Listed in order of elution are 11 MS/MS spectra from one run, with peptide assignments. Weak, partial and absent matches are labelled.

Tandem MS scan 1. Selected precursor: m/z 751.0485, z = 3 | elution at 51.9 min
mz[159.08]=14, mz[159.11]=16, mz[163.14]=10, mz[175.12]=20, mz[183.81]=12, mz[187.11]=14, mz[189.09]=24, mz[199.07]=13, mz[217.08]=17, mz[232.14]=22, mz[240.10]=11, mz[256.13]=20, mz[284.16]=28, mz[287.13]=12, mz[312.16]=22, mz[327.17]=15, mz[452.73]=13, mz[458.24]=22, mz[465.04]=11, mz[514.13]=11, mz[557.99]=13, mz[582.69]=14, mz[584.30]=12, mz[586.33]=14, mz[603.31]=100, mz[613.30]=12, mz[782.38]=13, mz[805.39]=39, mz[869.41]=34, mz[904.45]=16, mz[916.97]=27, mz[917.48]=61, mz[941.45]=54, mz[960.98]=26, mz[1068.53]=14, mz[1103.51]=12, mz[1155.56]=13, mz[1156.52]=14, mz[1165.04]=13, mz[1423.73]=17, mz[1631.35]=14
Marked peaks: no ion series assigned
Assignment: none found
Observed mass: 2250.124 Da

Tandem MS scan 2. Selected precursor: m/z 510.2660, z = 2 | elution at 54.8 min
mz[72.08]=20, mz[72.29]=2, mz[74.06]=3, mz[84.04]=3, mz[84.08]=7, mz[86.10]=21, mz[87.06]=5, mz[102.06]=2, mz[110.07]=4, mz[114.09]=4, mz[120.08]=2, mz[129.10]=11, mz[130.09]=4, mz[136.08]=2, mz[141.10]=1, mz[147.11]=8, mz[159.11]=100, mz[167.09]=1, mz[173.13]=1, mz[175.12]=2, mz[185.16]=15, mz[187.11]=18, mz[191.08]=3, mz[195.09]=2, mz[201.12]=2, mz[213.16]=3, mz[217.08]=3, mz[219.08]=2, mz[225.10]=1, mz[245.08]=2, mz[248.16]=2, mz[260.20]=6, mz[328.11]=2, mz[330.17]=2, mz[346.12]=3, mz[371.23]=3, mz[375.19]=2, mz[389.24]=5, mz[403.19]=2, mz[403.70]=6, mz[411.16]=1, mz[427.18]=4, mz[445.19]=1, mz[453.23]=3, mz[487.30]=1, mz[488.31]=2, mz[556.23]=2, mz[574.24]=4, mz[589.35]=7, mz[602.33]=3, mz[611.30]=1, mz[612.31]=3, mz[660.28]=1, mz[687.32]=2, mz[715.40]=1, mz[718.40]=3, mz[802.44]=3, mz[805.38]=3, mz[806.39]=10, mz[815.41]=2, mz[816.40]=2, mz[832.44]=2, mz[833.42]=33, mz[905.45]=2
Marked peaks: 147.11 = y1 +K, 260.20 = y2 +L, 389.24 = y3 +E, 589.35 = y5 +LS, 718.40 = y6 +E, 833.42 = y7 +D, 187.11 = b2 +VS, 129.10 = y1-H2O, 130.09 = y1-NH3, 371.23 = y3-H2O, 815.41 = y7-H2O, 816.40 = y7-NH3, 159.11 = a2, 173.13 = LS-CO internal, 201.12 = LS internal, 217.08 = SE internal, 245.08 = DE internal, 330.17 = ELS internal, 445.19 = SDEL internal, 72.08 = imm V, 84.04 = imm E-H2O, 84.08 = imm K-NH3, 86.10 = imm L/I, 102.06 = imm E
Assignment: VSDELSELK (0.95)
Bond coverage: 6 of 8
Observed mass: 1018.517 Da

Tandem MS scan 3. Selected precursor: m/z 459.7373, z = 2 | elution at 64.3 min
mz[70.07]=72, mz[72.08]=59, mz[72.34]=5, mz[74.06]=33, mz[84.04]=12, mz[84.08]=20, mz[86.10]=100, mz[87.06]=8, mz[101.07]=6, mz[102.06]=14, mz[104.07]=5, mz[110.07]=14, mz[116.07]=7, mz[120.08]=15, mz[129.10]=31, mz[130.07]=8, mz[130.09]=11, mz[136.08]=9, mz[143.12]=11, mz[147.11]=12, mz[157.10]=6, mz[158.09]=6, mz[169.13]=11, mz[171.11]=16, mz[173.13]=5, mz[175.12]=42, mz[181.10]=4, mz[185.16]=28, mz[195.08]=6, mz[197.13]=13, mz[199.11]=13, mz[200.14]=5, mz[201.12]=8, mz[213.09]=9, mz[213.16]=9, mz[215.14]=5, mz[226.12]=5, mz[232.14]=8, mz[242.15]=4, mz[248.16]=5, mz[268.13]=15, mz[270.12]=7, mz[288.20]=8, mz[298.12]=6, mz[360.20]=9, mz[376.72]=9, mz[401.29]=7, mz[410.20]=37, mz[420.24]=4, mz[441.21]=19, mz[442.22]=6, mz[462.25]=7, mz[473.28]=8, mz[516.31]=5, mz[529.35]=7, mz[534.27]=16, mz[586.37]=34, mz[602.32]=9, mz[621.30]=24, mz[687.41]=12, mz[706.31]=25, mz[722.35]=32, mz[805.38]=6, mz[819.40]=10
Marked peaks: 175.12 = y1 +R, 534.27 = y4 +PFD, 621.30 = y5 +S, 722.35 = y6 +T, 819.40 = y7 +P, 410.20 = y7²⁺, 197.13 = b2 +VP, 158.09 = y1-NH3, 169.13 = a2, 70.07 = imm P, 72.08 = imm V, 74.06 = imm T, 120.08 = imm F
Assignment: VPTSPFDR (0.90)
Bond coverage: 5 of 7
Observed mass: 917.460 Da

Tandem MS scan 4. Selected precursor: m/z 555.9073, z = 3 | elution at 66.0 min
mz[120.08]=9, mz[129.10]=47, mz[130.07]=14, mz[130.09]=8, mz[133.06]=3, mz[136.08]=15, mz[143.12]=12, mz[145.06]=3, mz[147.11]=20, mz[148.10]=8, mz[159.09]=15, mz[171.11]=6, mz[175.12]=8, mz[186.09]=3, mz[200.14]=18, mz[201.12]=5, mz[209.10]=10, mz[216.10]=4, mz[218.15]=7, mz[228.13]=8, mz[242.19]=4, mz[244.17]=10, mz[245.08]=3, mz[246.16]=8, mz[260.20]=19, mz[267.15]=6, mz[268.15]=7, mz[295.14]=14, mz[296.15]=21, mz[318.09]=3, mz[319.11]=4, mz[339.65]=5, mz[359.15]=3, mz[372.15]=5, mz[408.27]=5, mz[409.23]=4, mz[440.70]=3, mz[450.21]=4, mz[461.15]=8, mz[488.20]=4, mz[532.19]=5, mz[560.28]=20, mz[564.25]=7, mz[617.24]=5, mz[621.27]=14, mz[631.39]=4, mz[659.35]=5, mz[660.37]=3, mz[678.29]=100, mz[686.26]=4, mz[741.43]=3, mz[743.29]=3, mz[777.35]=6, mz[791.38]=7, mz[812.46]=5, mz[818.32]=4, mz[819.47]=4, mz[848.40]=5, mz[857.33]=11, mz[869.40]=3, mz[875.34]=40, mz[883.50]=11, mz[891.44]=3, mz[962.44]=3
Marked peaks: no ion series assigned
Assignment: no confident match
Observed mass: 1664.700 Da

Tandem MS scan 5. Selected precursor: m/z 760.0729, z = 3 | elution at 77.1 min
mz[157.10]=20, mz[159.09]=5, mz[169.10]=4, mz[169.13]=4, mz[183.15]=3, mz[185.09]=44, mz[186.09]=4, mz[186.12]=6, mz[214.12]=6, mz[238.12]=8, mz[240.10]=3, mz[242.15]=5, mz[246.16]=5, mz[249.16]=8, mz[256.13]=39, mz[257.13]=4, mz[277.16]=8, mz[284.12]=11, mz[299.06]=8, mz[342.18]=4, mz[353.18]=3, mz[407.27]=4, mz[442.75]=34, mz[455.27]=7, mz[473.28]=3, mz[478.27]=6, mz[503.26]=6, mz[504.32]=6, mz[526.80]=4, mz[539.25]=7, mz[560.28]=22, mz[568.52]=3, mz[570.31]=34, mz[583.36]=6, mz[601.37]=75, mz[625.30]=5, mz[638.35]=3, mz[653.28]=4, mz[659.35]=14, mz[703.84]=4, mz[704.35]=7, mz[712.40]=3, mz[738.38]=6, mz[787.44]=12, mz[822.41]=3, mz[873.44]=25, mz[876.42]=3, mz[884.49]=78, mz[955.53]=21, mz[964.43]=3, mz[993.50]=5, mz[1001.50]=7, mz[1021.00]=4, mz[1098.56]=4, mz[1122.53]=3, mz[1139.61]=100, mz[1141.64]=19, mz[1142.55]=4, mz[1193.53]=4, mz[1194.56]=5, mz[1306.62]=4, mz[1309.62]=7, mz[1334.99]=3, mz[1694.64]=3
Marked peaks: no ion series assigned
Assignment: unassigned
Observed mass: 2277.197 Da

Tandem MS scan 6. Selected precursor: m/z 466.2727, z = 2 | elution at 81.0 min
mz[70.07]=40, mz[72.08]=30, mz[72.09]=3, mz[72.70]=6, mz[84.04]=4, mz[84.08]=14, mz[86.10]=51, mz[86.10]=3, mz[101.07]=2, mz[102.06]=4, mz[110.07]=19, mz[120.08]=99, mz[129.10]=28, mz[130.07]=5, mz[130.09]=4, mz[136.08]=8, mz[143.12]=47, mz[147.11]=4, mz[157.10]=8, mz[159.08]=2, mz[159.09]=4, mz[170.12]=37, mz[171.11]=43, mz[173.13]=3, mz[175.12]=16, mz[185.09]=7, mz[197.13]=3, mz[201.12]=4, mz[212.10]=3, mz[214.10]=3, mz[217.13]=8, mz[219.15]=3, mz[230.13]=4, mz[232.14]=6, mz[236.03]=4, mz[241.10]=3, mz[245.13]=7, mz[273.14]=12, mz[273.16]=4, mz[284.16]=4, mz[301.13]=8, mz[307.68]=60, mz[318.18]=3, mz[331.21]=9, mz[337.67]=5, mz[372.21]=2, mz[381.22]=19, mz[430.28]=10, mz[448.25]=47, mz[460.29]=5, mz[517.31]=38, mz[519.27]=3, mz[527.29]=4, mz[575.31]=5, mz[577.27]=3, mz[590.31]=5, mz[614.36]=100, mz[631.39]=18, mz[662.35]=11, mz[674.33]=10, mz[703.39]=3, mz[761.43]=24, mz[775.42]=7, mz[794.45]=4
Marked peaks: no ion series assigned
Assignment: none found
Observed mass: 930.531 Da

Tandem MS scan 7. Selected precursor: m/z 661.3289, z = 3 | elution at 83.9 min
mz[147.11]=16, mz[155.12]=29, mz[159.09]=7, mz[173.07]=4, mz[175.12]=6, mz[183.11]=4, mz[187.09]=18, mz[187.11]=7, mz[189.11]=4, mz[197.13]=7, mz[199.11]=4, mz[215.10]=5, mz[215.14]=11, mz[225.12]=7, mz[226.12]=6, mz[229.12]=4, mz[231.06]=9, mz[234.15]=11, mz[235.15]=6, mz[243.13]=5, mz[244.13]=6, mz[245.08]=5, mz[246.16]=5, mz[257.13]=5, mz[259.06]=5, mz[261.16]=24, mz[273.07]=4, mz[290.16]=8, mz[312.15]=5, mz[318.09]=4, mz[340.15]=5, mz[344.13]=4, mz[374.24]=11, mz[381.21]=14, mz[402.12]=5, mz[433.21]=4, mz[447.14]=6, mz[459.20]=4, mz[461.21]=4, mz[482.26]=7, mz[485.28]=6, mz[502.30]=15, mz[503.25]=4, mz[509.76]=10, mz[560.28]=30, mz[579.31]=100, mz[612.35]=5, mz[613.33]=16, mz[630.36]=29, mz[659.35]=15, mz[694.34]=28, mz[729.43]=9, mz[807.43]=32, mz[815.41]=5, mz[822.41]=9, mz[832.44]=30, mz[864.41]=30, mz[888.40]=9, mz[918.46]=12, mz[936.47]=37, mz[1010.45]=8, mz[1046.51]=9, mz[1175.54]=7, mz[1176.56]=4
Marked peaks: no ion series assigned
Assignment: unassigned
Observed mass: 1980.965 Da

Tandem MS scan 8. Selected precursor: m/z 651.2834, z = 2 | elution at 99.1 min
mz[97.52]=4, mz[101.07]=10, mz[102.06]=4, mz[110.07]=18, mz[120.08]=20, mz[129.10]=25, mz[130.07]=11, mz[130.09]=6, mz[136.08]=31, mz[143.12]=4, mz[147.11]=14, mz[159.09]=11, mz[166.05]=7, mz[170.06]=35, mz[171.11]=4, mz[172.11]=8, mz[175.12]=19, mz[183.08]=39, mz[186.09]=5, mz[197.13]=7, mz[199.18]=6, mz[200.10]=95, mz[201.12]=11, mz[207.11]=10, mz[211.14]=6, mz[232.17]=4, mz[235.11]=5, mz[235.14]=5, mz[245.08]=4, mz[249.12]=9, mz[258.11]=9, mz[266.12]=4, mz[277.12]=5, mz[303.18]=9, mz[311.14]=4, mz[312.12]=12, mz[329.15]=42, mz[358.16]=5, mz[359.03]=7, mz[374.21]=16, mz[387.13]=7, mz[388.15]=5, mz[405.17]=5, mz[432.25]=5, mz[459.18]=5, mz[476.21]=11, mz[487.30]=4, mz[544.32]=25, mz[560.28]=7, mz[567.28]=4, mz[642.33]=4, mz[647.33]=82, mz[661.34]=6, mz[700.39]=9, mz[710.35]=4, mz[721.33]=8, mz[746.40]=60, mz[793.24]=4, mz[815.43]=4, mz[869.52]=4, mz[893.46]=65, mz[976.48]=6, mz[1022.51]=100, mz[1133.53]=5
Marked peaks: no ion series assigned
Assignment: not identified
Observed mass: 1300.552 Da

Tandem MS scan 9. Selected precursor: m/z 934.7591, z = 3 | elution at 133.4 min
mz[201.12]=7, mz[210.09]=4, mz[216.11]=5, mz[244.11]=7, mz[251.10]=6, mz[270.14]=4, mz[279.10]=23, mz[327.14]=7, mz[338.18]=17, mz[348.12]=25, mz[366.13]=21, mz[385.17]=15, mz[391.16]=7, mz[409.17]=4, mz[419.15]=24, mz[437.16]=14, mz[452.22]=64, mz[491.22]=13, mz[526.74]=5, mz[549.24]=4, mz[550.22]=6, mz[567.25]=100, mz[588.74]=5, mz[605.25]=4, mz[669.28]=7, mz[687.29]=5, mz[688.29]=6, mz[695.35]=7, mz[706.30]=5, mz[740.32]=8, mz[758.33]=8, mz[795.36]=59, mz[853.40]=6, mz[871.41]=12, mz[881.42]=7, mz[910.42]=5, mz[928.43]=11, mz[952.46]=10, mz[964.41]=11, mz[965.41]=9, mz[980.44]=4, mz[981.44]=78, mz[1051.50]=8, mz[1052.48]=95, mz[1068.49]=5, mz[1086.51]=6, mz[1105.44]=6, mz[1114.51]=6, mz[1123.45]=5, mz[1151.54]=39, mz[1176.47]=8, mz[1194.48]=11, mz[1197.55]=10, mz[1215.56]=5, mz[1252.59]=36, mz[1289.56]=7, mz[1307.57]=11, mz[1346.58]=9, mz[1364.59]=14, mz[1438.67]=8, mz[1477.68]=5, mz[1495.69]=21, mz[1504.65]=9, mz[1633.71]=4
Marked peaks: no ion series assigned
Assignment: unidentified
Observed mass: 2801.255 Da

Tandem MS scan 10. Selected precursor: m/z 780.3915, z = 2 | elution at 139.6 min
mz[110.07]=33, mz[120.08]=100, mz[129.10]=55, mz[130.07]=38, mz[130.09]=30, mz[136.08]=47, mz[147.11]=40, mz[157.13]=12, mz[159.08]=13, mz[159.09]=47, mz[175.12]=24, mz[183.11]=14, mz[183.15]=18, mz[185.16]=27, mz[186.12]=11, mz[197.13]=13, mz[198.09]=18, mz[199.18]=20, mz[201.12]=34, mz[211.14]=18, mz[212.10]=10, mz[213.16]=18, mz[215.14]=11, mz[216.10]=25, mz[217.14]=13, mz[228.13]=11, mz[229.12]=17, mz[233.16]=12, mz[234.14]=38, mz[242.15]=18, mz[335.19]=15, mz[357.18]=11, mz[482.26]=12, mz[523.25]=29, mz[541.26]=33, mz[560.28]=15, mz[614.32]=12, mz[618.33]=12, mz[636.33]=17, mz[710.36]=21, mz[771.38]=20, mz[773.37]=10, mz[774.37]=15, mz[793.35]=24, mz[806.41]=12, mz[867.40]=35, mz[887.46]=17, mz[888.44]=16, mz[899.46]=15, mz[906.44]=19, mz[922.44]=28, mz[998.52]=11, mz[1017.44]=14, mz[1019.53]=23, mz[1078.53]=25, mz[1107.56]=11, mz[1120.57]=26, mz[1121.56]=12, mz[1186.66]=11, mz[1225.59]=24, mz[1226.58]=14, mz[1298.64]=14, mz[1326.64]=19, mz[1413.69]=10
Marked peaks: no ion series assigned
Assignment: unknown
Observed mass: 1558.768 Da

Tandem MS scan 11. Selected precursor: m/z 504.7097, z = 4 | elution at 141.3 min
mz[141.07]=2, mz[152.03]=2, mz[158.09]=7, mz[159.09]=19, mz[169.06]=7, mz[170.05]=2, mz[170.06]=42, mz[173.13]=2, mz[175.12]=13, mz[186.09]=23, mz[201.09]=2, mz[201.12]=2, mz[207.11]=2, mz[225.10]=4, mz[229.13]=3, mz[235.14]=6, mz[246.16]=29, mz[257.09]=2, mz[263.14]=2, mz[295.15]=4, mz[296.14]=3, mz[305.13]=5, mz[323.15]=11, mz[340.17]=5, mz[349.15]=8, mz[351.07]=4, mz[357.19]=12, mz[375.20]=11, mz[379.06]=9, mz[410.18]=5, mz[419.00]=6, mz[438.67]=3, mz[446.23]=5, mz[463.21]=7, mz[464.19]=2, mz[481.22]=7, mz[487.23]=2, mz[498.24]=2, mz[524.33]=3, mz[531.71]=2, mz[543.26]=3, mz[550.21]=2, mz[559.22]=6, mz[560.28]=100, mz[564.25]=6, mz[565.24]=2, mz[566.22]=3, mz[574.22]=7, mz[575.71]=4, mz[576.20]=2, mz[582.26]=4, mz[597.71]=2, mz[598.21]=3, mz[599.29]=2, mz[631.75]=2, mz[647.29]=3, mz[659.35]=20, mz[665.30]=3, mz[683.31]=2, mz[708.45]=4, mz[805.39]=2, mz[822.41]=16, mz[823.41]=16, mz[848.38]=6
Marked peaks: no ion series assigned
Assignment: unidentified
Observed mass: 2014.810 Da

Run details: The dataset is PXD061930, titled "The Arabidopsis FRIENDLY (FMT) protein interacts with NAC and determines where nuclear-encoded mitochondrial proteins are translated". The sample was taken from Arabidopsis thaliana. Sample conditions: material: seedlings; time: 8 days growth, 6 h biotin labelling; medium: liquid medium; extract: streptavidin-purified biotinylated proteins, on-bead trypsin digest. Digestion enzyme: trypsin. Spectrometer: Q Exactive Plus.